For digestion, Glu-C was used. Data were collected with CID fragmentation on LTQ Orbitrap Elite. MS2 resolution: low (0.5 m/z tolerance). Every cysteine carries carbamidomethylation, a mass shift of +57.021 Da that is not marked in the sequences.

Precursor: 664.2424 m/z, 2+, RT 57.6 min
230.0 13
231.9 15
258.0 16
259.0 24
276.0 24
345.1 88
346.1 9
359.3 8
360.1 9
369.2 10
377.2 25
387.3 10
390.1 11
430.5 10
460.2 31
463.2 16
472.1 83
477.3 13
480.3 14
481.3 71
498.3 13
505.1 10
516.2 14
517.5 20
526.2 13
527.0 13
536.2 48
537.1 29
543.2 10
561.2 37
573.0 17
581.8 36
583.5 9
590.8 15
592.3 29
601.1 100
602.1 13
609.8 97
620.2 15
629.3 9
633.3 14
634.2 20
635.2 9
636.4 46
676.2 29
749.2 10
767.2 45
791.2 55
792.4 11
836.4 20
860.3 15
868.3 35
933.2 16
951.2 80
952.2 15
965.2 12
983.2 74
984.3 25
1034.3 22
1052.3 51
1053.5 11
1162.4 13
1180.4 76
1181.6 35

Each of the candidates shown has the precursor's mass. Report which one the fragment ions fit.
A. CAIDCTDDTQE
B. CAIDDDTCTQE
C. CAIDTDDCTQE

C
Match counts for b and y ions: 12 for A, 12 for B and 15 for C.

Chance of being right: 0.99
Ions assigned: 345.1 [b3+] | 951.2 [b8+] | 1180.4 [b10+] | 983.2 [y8+] | 791.2 [b7+] | 1052.3 [b9+] | 767.2 [y6+] | 561.2 [b5+] | 868.3 [y7+] | 460.2 [b4+] | 676.2 [b6+] | 537.1 [y4+] | 377.2 [y3+] | 984.3 [y8+ iso1] | 276.0 [y2+] | 259.0 [y2-NH3+] | 1034.3 [b9-H2O+] | 258.0 [y2-H2O+] | 933.2 [b8-H2O+] | 952.2 [b8+ iso1] | 231.9 [b2+] | 1162.4 [b10-H2O+] | 792.4 [b7+ iso1] | 749.2 [y6-H2O+] | 543.2 [b5-H2O+] | 360.1 [y3-NH3+]